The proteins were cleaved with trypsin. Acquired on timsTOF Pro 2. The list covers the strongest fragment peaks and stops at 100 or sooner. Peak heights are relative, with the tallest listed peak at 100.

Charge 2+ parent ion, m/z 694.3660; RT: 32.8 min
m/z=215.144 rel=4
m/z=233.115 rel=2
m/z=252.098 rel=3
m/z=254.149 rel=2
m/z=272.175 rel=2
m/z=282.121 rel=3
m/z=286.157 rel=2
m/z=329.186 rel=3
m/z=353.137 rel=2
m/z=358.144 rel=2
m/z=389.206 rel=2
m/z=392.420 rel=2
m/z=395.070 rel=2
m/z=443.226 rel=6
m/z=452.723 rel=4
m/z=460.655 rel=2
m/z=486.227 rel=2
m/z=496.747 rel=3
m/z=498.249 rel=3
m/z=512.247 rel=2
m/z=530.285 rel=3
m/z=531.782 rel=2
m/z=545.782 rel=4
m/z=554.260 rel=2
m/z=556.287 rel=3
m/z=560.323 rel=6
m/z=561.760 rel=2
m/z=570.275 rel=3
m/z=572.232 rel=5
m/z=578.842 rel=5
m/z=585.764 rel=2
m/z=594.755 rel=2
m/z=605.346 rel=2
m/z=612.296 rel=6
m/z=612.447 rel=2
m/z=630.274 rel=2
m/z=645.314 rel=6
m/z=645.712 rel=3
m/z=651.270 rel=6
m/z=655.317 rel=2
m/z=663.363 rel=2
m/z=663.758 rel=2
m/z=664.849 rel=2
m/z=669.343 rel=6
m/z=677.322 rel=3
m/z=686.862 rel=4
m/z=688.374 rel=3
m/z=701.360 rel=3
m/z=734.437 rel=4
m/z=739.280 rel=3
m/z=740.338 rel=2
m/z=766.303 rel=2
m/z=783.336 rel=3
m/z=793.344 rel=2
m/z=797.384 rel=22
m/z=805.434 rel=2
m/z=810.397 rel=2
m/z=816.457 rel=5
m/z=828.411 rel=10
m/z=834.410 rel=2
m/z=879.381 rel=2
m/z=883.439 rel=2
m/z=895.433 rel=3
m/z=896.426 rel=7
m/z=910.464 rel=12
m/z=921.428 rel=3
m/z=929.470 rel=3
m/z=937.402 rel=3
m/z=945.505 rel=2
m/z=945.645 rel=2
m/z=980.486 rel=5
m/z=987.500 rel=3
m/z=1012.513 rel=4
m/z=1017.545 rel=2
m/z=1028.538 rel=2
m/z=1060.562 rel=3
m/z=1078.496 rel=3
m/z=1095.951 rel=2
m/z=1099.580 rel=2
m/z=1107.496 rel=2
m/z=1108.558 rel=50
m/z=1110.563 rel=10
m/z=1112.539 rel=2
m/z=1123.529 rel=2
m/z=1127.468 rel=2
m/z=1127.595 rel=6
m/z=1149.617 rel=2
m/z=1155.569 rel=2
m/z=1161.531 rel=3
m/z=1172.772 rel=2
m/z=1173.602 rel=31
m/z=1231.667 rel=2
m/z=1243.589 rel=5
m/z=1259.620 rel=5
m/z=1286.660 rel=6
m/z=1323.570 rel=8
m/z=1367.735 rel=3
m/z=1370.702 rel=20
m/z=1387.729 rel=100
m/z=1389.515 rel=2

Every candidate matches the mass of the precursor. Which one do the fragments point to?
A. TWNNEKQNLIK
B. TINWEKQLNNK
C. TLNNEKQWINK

Answer: C (TLNNEKQWINK).

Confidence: 99%
Ions assigned:
mz,ion
560.323,y4
688.374,y5
816.457,y6
945.505,y7
530.285,y8²⁺
1173.602,y9
1286.660,y10
329.186,b3
443.226,b4
828.411,b7
1127.595,b9
1155.569,y9-H2O
554.260,b5-H2O
810.397,b7-H2O
1110.563,b9-NH3
1387.729,prec